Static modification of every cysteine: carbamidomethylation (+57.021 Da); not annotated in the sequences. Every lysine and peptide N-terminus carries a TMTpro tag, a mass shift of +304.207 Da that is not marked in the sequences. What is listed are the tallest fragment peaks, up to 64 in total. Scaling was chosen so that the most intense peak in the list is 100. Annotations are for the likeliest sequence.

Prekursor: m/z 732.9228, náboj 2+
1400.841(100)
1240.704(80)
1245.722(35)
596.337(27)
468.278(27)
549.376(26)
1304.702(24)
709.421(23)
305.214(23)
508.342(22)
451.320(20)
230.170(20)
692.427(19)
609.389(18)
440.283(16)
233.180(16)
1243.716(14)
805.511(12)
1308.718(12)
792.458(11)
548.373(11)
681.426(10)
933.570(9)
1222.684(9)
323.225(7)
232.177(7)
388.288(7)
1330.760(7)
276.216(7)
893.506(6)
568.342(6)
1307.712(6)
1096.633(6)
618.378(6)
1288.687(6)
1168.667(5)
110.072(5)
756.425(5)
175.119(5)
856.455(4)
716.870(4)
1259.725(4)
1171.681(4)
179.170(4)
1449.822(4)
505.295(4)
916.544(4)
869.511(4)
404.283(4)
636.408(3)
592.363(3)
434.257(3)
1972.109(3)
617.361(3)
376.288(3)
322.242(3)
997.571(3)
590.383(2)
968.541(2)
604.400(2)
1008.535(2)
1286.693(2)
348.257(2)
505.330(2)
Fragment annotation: {"451.320": "y(1) +K", "508.342": "y(2) +G", "609.389": "y(3) +T", "756.425": "y(4) +M[+15.9949]", "869.511": "y(5) +L", "997.571": "y(6) +Q", "468.278": "b(1) +Y", "596.337": "b(2) +Q", "709.421": "b(3) +L", "856.455": "b(4) +M[+15.9949]", "592.363": "y(3)-NH3", "692.427": "y(4)-CH4SO", "805.511": "y(5)-CH4SO", "933.570": "y(6)-CH4SO", "792.458": "b(4)-CH4SO", "893.506": "b(5)-CH4SO", "440.283": "a(1)", "568.342": "a(2)", "681.426": "a(3)", "305.214": "tag ion"}
Peptide matches:
1. YQLM[+15.9949]TGK - 99%
Elemental formula: C53[13C]14H111N11[15N]4O18S
Share of listed intensity explained: 36%
Organism: Python bivittatus
Order taken from the database: none

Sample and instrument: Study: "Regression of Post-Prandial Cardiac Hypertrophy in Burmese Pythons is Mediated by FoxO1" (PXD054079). The material is from Python bivittatus. Sample details: material: heart ventricle tissue; mixed: pooled feeding timepoints (TMT multiplex). Proteins were proteolysed with trypsin. Instrument for these spectra: Q Exactive HF-X. Multiply charged fragments may be listed at their singly charged m/z, since the data were charge-deconvoluted.